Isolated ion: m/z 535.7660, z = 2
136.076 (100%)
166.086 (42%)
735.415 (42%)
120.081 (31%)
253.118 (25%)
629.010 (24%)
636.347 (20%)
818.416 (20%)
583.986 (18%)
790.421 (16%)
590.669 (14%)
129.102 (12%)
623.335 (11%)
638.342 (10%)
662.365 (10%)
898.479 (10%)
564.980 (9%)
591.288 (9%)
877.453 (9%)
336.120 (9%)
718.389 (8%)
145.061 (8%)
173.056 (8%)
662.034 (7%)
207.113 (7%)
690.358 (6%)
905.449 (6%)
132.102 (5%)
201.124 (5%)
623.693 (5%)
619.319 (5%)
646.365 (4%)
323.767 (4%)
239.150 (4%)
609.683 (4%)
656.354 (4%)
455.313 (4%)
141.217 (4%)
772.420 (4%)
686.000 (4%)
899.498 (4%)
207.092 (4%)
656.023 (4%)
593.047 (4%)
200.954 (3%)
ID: DGYVRVQSF
Confidence: high
Alternatives: none close
Calculated monoisotopic mass: 1069.5193 Da
Protein: Eukaryotic translation initiation factor 3 subunit I (LOC113494477, A0A7E5VK21)
Location: 307-315
Species: Trichoplusia ni
Measured neutral mass: 1069.517 Da
Peak annotations: immonium F (120.081); immonium Y (136.076); a2+ (145.061); y1+ (166.086); b2+ (173.056); y2+ (253.118); b3+ (336.120); b5+ (591.288); y5-NH3+ (619.319); y5+ (636.347); a6+ (662.365); b6+ (690.358); y6-NH3+ (718.389); y6+ (735.415); a7+ (790.421); b7+ (818.416); a8+ (877.453); y7+ (898.479); b8+ (905.449)

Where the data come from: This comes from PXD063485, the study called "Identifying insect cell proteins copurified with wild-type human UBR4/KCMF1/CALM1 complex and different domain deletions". Sampled organism(s): Trichoplusia ni. The sample: strain: High Five cells; material: purified recombinant human UBR4/KCMF1/CALM1 complex with copurified insect proteins; extract: HisTrap affinity and size-exclusion purification. Proteolytic enzyme: Asp-N. Spectra from Orbitrap Exploris 480, fragmentation method HCD.